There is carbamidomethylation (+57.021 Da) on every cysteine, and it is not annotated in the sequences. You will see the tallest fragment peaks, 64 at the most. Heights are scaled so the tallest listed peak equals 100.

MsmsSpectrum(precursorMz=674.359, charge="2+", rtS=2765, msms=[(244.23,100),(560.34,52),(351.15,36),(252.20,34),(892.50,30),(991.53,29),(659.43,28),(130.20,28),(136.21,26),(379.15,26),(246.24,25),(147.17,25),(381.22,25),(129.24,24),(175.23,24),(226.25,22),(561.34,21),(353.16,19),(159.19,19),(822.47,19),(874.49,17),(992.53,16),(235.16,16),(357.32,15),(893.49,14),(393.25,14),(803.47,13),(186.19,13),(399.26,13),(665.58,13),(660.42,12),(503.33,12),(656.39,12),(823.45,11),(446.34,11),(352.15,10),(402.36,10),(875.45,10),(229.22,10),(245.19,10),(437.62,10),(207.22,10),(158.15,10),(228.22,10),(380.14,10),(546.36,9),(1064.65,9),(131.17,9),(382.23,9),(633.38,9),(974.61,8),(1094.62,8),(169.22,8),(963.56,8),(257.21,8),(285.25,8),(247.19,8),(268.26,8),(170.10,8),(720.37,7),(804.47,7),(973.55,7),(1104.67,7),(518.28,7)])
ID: HNFFSSTAVIPK
Confidence: very strong
Formula: C63H94N16O17
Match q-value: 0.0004
From protein: Chaperone protein DNAJ, putative (Tb11.01.6780, Q381S2)
Protein positions: 124-135
Precursor neutral mass: 1346.703 Da
Annotation: y2 at 244.23, b2 at 252.20, b8 at 892.50, b9 at 991.53, y1 at 147.17, b3-18 at 381.22, y1-18 at 129.24, y2-18 at 226.25, b8-18 at 874.49, b9 M+1 at 992.53, b2-17 at 235.16, y3 at 357.32, b8 M+1 at 893.49, b7-18 at 803.47, b3 at 399.26, parent-18(2+) at 665.58, b4 at 546.36, b5 at 633.38, a9 at 963.56, b6 at 720.37, b9-18 at 973.55, b10 at 1104.67, a4 at 518.28

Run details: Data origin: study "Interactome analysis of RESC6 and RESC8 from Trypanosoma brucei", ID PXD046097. organism=Trypanosoma brucei. The study asks how the organizer protein RESC14 shapes protein interactions within the RNA editing substrate binding complex in Trypanosoma brucei mitochondria. RESC6 and RESC8 were TurboID-tagged in a RESC14 RNAi background, biotinylated mitochondrial proteins were pulled down with streptavidin, and the parental 29-13 cells served as the negative control. Sample details: strain: procyclic form 29-13; material: mitochondrial extract; extract: streptavidin pulldown of biotinylated proteins; genotype: parental (no TurboID). Proteolytic enzyme: trypsin. Precursors were fragmented using HCD; instrument: Orbitrap Fusion Lumos. Fragment masses are of low resolution, good to about 0.5 m/z.